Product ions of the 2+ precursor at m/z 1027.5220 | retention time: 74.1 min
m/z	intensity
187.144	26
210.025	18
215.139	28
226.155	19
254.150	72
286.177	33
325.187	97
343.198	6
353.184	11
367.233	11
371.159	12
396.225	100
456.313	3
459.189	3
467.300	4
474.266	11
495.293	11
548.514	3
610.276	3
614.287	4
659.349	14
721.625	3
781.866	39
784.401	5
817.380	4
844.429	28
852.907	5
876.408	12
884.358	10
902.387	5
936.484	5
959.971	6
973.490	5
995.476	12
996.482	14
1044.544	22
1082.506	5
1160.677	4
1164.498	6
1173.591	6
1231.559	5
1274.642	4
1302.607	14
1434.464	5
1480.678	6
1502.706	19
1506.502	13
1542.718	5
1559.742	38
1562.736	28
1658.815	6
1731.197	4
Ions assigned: 396.225 (b4); 325.187 (b3); 254.150 (b2); 1559.742 (y16); 844.429 (y9); 1044.544 (y11); 226.155 (a2); 659.349 (y7); 474.266 (y5); 495.293 (b5); 1658.815 (y17); 1173.591 (y12); 1542.718 (y16-NH3); 1274.642 (y13); 467.300 (a5); 459.189 (int. PMTE)
Interpretation: (+26.02)-VQAAVGPMTESLGQGQGQAAK (confidence 0.90)
Mods: an acetaldehyde adduct on the N-terminus
Precursor error: +1.6 ppm
Explained intensity: 53%
Bond coverage: 10 of 20
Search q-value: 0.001
Protein match: Apolipoprotein A-II (LOC106605687, A0A1S3RYP1)
Organism: Salmo salar
Measured neutral mass: 2053.029 Da

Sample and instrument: The specimen is from Salmo salar. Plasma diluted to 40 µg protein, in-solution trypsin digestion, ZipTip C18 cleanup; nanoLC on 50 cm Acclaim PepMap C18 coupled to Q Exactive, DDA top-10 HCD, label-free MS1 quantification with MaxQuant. Conditions of this sample: material: blood plasma. The peptides come from proteins digested with trypsin. Instrument used: Q Exactive.